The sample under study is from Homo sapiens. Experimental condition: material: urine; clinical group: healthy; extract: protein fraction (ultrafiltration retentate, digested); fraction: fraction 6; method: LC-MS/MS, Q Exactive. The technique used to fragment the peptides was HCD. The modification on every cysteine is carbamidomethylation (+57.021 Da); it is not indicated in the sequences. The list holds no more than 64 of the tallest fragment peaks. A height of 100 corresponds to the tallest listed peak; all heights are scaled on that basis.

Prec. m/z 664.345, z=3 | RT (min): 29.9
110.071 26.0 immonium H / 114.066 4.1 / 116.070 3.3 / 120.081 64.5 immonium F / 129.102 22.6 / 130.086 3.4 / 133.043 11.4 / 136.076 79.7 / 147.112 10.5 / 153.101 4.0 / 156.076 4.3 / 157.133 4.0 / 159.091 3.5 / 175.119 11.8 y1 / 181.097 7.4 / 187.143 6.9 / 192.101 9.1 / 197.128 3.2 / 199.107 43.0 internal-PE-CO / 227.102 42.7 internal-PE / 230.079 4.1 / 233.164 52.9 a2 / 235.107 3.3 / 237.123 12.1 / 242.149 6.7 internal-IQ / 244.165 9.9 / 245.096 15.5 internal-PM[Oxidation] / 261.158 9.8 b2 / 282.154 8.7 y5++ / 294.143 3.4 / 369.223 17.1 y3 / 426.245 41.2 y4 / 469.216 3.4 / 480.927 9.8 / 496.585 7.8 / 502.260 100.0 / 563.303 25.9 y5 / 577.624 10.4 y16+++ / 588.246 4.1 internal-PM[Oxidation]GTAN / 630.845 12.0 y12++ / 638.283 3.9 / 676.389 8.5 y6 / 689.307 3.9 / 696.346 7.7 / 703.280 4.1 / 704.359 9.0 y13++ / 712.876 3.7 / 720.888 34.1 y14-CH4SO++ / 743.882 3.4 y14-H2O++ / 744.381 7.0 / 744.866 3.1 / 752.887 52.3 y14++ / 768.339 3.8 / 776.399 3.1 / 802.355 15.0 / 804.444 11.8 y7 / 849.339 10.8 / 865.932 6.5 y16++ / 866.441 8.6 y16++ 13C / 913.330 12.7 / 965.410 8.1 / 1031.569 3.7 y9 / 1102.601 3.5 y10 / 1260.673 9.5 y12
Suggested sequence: FLPEPM[Oxidation]GTANIQLHGPPR (0.99)
Mods: oxidation on M6; Formula: C89H139N25O25S; Calculated monoisotopic mass: 1990.0095 Da; Matched intensity: 57%; Bond coverage: 12 of 17; Protein match: Basigin (BSG, P35613); Position in protein: 205-222; Residues whose order the peaks leave open: F1-L2, P3-E4, G7-T8, N10-I11